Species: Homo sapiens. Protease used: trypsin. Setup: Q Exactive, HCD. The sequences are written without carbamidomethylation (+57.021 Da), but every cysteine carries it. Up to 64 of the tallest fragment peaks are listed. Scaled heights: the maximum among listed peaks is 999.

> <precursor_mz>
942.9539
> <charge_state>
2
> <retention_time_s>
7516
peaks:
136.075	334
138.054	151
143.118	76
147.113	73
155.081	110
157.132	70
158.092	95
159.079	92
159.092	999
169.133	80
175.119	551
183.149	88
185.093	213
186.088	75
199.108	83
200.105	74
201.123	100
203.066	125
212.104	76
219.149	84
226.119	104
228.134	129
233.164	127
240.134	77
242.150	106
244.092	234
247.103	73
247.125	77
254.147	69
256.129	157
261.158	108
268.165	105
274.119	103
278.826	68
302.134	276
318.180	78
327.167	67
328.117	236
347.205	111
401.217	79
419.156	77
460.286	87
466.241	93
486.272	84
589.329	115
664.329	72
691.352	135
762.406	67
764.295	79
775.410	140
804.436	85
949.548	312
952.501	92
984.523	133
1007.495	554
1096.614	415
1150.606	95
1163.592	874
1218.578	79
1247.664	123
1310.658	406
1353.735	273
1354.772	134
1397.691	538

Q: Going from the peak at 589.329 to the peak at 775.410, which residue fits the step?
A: The distance between the peaks is 186.081, which fits the residue mass of tryptophan (W), 186.079.

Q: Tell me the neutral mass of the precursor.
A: Neutral mass: 1883.893 Da; formula: (m/z − 1.00728) × 2.

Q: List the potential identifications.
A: SDVWSFGVTMWEIATR
Match confidence: high
Close rivals: none close

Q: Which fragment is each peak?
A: 158.092 y1-NH3, 159.092 imm(W), 175.119 y1, 201.123 int(VT), 203.066 b2, 274.119 int(WS), 302.134 b3, 347.205 y3, 460.286 y4, 589.329 y5, 775.410 y6, 1007.495 y8, 1163.592 y10, 1310.658 y11, 1397.691 y12

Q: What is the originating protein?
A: Tyrosine-protein kinase receptor UFO (AXL, P30530), residues 730 to 745.